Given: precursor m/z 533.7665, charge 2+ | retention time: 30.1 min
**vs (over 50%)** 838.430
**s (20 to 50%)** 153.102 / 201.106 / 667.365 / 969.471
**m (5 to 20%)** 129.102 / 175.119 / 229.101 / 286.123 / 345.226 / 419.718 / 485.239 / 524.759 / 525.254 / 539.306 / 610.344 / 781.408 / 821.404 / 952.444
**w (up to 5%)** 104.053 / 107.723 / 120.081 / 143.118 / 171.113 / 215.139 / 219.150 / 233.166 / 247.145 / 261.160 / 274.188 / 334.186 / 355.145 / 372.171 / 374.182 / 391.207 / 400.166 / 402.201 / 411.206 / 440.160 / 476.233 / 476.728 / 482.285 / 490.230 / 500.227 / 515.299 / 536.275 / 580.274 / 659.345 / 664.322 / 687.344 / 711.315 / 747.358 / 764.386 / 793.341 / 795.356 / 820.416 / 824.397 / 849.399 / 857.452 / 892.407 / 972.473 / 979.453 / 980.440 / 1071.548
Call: EILMEFER
Certainty: good, 90%
Formula: C47H75N11O15S; Error: +1.8 ppm; Backbone bonds with an ion: 4 of 7; Species: Methanococcus maripaludis; Measured neutral mass: 1065.518 Da; Order taken from the database: E1-I2, E5-E7
What each peak is: 175.119 = y1; 580.274 = y4; 711.315 = y5; 824.397 = y6; 892.407 = b7; 215.139 = a2; 524.759 = precursor-H2O++; 525.254 = precursor-NH3++; 104.053 = Imm-M; 120.081 = Imm-F
Probably mixed in: AVIFVVDGLGDRPDK [z=3] - 171.113 = b2; 687.344 = y6; 857.452 = y8; 972.473 = y9; 1071.548 = y10

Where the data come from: Species listed for the study: Nitratidesulfovibrio vulgaris str. Hildenborough and Methanococcus maripaludis S2. Experimental condition: treatment: monoculture; material: whole cells; medium: CCMA medium, anaerobic, 37 °C; time: stationary phase. The protein sample was treated with trypsin for digestion. How were the spectra acquired? On Orbitrap Exploris 480, using HCD.